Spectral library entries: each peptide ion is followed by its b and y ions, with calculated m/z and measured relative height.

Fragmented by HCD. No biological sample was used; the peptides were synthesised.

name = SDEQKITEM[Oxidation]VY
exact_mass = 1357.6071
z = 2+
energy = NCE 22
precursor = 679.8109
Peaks
539.740 [100.0] <b9^2>
1078.472 [57.1] <b9>
182.081 [50.0] <y1>
589.274 [50.0] <b10^2>
281.150 [28.6] <y2>
1177.541 [28.6] <b10>
701.346 [21.4] <b6>
203.066 [14.3] <b2>
658.275 [14.3] <y5>
802.394 [14.3] <b7>
899.454 [14.3] <y7>
931.437 [14.3] <b8>
332.109 [7.1] <b3>

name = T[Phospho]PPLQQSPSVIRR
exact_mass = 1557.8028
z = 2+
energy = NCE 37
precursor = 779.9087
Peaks
689.402 [100.0] <y12^2>
640.875 [19.0] <y11^2>
175.119 [17.0] <y1>
1280.743 [8.0] <y11>
727.457 [6.0] <y6>
1070.607 [5.0] <y9>
1183.691 [5.0] <y10>
814.489 [4.0] <y7>
942.548 [4.0] <y8>
535.807 [2.0] <y9^2>
592.349 [2.0] <y10^2>
444.304 [1.0] <y3>

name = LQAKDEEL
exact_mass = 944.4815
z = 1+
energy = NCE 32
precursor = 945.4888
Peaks
242.150 [100.0] <b2>
704.346 [77.0] <y6>
633.309 [75.0] <y5>
556.309 [67.0] <b5>
685.352 [62.0] <b6>
313.187 [54.0] <b3>
814.394 [37.0] <b7>
832.405 [25.0] <y7>

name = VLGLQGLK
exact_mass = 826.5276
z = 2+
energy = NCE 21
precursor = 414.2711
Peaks
615.382 [100.0] <y6>
213.160 [24.0] <b2>
728.466 [18.0] <y7>
364.737 [6.0] <y7^2>
270.181 [2.0] <b3>
317.218 [2.0] <y3>
445.277 [2.0] <y4>
558.361 [2.0] <y5>
147.113 [1.0] <y1>

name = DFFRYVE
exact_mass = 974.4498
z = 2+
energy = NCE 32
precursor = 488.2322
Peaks
713.362 [100.0] <y5>
566.272 [45.0] <b4>
148.060 [35.0] <y1>
729.336 [28.0] <b5>
828.404 [10.0] <b6>
263.103 [9.0] <b2>
247.129 [4.0] <y2>
283.640 [3.0] <b4^2>
860.430 [1.0] <y6>

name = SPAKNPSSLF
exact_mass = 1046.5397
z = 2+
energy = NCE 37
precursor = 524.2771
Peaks
166.086 [100.0] <y1>
769.384 [49.0] <b8>
498.267 [48.0] <b5>
185.092 [37.0] <b2>
384.224 [33.0] <b4>
279.170 [27.0] <y2>
550.287 [19.0] <y5>
256.129 [16.0] <b3>
664.330 [16.0] <y6>
682.352 [12.0] <b7>
882.468 [12.0] <b9>
863.462 [11.0] <y8>
341.680 [7.0] <b7^2>
595.320 [7.0] <b6>
792.425 [7.0] <y7>
480.761 [5.0] <y9^2>
298.164 [4.0] <b6^2>

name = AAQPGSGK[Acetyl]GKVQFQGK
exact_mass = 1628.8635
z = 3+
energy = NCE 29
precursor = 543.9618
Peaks
680.373 [100.0] <y13^2>
631.846 [10.0] <y12^2>
143.081 [6.0] <b2>
271.140 [5.0] <b3>
559.819 [5.0] <y10^2>
603.336 [3.0] <y11^2>
891.505 [3.0] <y8>
204.134 [2.0] <y2>
479.261 [2.0] <y4>
607.320 [2.0] <y5>
706.388 [2.0] <y6>
332.193 [1.0] <y3>
446.256 [1.0] <y8^2>

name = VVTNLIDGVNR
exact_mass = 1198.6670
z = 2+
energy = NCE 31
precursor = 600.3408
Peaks
673.363 [100.0] <y6>
1001.537 [97.0] <y9>
560.279 [76.0] <y5>
445.252 [58.0] <y4>
199.144 [46.0] <b2>
786.447 [37.0] <y7>
900.490 [36.0] <y8>
527.319 [12.0] <b5>
300.192 [8.0] <b3>
289.162 [7.0] <y2>
175.119 [6.0] <y1>
414.235 [6.0] <b4>
1100.606 [6.0] <y10>
388.230 [2.0] <y3>
501.272 [2.0] <y9^2>
640.403 [1.0] <b6>

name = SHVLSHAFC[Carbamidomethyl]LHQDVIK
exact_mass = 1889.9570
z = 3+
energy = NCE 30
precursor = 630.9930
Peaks
225.098 [100.0] <b2>
324.167 [49.0] <b3>
833.940 [47.0] <y14^2>
784.406 [36.0] <y13^2>
147.113 [31.0] <y1>
766.857 [30.0] <b13^2>
816.391 [23.0] <b14^2>
727.864 [21.0] <y12^2>
739.410 [20.0] <y6>
684.348 [17.0] <y11^2>
260.197 [8.0] <y2>
331.174 [8.0] <b6^2>
366.693 [8.0] <b7^2>
1159.593 [8.0] <y9>
1012.524 [7.0] <y8>
580.300 [6.0] <y9^2>
852.494 [6.0] <y7>
524.283 [5.0] <b5>

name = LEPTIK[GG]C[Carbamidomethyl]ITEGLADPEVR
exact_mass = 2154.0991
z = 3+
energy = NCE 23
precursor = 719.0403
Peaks
956.993 [100.0] <y16^2>
243.134 [37.0] <b2>
686.347 [36.0] <y6>
500.283 [30.0] <y4>
615.310 [23.0] <y5>
856.452 [22.0] <y8>
600.317 [10.0] <y11^2>
801.401 [9.0] <y13^2>
985.495 [9.0] <y9>
650.334 [7.0] <b10^2>
799.431 [7.0] <y7>
1086.543 [7.0] <y10>
554.318 [6.0] <b5>
543.775 [4.0] <y10^2>
857.943 [4.0] <y14^2>
908.467 [4.0] <y15^2>
274.187 [3.0] <y2>
400.219 [3.0] <y7^2>
493.251 [3.0] <y9^2>
678.845 [3.0] <b11^2>
680.332 [3.0] <y12^2>
828.419 [3.0] <b14^2>
175.119 [2.0] <y1>
735.387 [2.0] <b12^2>
770.906 [2.0] <b13^2>
796.456 [2.0] <b6>
1069.571 [2.0] <b8>
250.645 [1.0] <y4^2>
428.730 [1.0] <y8^2>
535.289 [1.0] <b8^2>
585.813 [1.0] <b9^2>
1021.515 [1.0] <y17^2>
1199.627 [1.0] <y11>
1299.661 [1.0] <b10>

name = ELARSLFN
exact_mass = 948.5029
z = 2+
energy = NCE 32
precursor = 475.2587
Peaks
133.061 [100.0] <y1>
707.383 [41.0] <y6>
817.457 [29.0] <b7>
670.388 [26.0] <b6>
280.129 [20.0] <y2>
557.304 [8.0] <b5>
636.346 [6.0] <y5>
243.134 [5.0] <b2>
820.468 [5.0] <y7>
470.272 [4.0] <b4>

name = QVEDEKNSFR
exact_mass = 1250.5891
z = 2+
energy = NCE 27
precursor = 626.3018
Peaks
1024.469 [100.0] <y8>
895.427 [41.2] <y7>
651.357 [35.3] <y5>
780.400 [35.3] <y6>
228.134 [29.4] <b2>
512.738 [29.4] <y8^2>
523.262 [29.4] <y4>
562.273 [23.5] <y9^2>
175.119 [17.7] <y1>
390.704 [17.7] <y6^2>
409.219 [17.7] <y3>
322.187 [11.8] <y2>
448.217 [11.8] <y7^2>
357.177 [5.9] <b3>
472.204 [5.9] <b4>

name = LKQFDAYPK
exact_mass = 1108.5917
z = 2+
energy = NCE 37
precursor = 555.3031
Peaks
244.166 [100.0] <y2>
868.420 [20.0] <y7>
147.113 [18.0] <y1>
242.186 [17.0] <b2>
740.361 [17.0] <y6>
407.229 [14.0] <y3>
478.266 [13.0] <y4>
370.245 [11.0] <b3>
498.761 [10.0] <y8^2>
593.293 [7.0] <y5>
866.441 [3.0] <b7>
996.515 [3.0] <y8>
703.377 [2.0] <b6>
632.340 [1.0] <b5>

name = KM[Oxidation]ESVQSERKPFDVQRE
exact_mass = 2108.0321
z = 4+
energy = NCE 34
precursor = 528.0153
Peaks
695.857 [100.0] <y11^2>
531.289 [79.1] <y4>
646.315 [58.2] <y5>
759.887 [55.8] <y12^2>
432.220 [44.2] <y3>
148.060 [34.9] <y1>
492.212 [27.9] <b4>
591.281 [27.9] <b5>
611.974 [27.9] <y15^3>
852.937 [20.9] <y14^2>
445.722 [18.6] <y7^2>
568.960 [18.6] <y14^3>
652.341 [18.6] <y10^2>
660.986 [18.6] <y16^3>
506.927 [16.3] <y12^3>
587.820 [16.3] <y9^2>
526.924 [14.0] <b13^3>
793.384 [14.0] <y6>
464.241 [11.6] <y11^3>
610.309 [11.6] <b10^2>
809.421 [11.6] <y13^2>
890.437 [11.6] <y7>
304.162 [9.3] <y2>
392.216 [7.0] <y9^3>
539.950 [7.0] <y13^3>
546.261 [7.0] <b9^2>
266.148 [4.7] <y4^2>
276.138 [4.7] <b2>
405.180 [4.7] <b3>
509.769 [4.7] <y8^2>
917.458 [4.7] <y15^2>
559.947 [2.3] <b14^3>
789.883 [2.3] <b13^2>